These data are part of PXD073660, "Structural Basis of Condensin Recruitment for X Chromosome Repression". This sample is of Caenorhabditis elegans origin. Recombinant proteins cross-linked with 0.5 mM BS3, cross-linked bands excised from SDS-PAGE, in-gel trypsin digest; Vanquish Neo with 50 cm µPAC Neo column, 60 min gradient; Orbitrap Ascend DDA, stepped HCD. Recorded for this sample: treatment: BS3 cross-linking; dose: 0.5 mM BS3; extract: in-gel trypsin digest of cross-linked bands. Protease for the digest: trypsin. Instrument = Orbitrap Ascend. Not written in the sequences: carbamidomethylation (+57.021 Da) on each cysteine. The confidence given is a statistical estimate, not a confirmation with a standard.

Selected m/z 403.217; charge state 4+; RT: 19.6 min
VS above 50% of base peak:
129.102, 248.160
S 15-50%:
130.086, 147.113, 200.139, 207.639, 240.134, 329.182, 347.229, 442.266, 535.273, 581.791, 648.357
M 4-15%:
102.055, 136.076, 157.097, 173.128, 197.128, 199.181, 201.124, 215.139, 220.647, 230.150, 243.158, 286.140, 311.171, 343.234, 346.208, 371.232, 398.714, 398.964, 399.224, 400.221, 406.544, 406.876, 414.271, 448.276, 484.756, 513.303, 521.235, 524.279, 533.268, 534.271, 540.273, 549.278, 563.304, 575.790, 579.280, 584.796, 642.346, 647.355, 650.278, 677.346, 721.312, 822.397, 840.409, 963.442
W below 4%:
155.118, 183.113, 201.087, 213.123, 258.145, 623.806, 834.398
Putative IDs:
  AKEIAEKYNDTVTK, near certain, 99%
Modifications: none
Chemical formula: C70H116N18O25
Monoisotopic mass: 1608.8359 Da
Bond coverage: 12 of 13
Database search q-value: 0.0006
Protein: Mitotic chromosome and X-chromosome-associated protein mix-1 (mix-1, Q09591)
Organism: Caenorhabditis elegans
Neutral mass: 1608.839 Da
Order not fixed by the main ion series: A1-K2
Fragment matches: 102.055 = imm E, 129.102 = y1-H2O, 130.086 = y1-NH3, 136.076 = imm Y, 147.113 = y1, 173.128 = int. TV-CO, 183.113 = b2-NH3, 200.139 = b2, 201.087 = int. AE, 201.124 = int. TV, 213.123 = b4-NH3++, 230.150 = y2-H2O, 240.134 = int. KE-H2O, 248.160 = y2, 258.145 = int. KE, 311.171 = b3-H2O, 329.182 = b3, 347.229 = y3, 371.232 = int. KEI, 398.714 = p-H2O++++, 398.964 = p-NH3++++, 414.271 = a4, 442.266 = b4, 448.276 = y4, 484.756 = y8++, 513.303 = b5, 521.235 = int. KYND, 524.279 = b9++, 540.273 = y9-H2O++, 549.278 = y9++, 563.304 = y5, 575.790 = y10-H2O++, 581.791 = b10++, 584.796 = y10++, 623.806 = b11-NH3++, 642.346 = b6, 677.346 = y6, 822.397 = y7-H2O, 840.409 = y7